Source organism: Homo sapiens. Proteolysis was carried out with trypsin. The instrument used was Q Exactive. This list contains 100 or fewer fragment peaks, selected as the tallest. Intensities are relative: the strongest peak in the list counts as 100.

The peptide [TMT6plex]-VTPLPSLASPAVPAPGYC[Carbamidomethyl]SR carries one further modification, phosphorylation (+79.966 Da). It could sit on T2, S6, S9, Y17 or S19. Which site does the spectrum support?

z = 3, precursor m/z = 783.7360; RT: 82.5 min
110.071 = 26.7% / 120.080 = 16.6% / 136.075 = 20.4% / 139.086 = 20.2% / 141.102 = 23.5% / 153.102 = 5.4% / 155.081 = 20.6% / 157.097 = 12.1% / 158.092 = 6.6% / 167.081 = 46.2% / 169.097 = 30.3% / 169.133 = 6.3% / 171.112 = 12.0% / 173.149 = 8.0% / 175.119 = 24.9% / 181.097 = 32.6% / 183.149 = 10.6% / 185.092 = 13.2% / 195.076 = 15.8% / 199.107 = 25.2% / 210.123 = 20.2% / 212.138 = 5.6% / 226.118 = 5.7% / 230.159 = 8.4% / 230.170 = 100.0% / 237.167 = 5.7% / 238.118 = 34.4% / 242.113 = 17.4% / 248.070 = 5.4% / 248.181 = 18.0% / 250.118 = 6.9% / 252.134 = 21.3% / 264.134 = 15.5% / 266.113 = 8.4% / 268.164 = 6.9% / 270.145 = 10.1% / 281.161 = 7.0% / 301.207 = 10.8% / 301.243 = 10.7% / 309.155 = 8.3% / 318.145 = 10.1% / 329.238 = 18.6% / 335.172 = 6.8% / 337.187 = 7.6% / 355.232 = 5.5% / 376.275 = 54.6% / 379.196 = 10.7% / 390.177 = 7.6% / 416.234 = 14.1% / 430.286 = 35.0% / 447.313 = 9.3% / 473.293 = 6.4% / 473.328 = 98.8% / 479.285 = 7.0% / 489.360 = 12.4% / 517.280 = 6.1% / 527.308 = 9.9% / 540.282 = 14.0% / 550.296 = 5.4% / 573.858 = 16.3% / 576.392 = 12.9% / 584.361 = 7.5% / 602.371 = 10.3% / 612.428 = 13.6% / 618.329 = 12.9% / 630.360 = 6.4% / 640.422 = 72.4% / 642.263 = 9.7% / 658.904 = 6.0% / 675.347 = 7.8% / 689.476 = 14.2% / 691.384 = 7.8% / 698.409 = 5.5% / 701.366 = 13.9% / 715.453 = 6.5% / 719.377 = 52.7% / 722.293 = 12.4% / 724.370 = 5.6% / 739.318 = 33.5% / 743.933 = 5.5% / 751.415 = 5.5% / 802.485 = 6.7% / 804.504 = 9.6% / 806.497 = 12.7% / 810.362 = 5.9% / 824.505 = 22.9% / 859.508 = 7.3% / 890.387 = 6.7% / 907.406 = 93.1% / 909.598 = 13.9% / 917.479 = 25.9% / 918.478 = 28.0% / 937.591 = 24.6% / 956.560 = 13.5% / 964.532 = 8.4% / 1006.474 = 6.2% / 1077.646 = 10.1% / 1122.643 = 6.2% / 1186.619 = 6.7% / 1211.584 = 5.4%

There is a fit between b6 at 824.505 and b7 at 937.591 and S9, and none between b6 at 824.505 and b7 at 937.591 and S6. The fragment evidence, b2 at 430.286, b4 at 640.422 and b7 at 937.591, agrees with S9 but not with T2. Ion evidence (y5 at 642.263, y6 at 739.318 and y8 at 907.406) fits S9, not Y17. The modified residue is S9: [TMT6plex]-VTPLPSLAS[Phospho]PAVPAPGYC[Carbamidomethyl]SR.

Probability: 0.99
Assigned peaks:
- imm. Y, 136.08
- y1-NH3, 158.09
- y1, 175.12
- int(APG), 226.12
- intact tag, 230.17
- int(PAV), 268.16
- a1, 301.24
- int(PGY), 318.15
- b1, 329.24
- b2, 430.29
- a4, 612.43
- b4, 640.42
- y5, 642.26
- y6-NH3, 722.29
- y6, 739.32
- b6-H2O, 806.50
- y7, 810.36
- b6, 824.51
- y8-NH3, 890.39
- y8, 907.41
- a7, 909.60
- b7, 937.59
- y9, 1006.47
- b9-H3PO4, 1077.65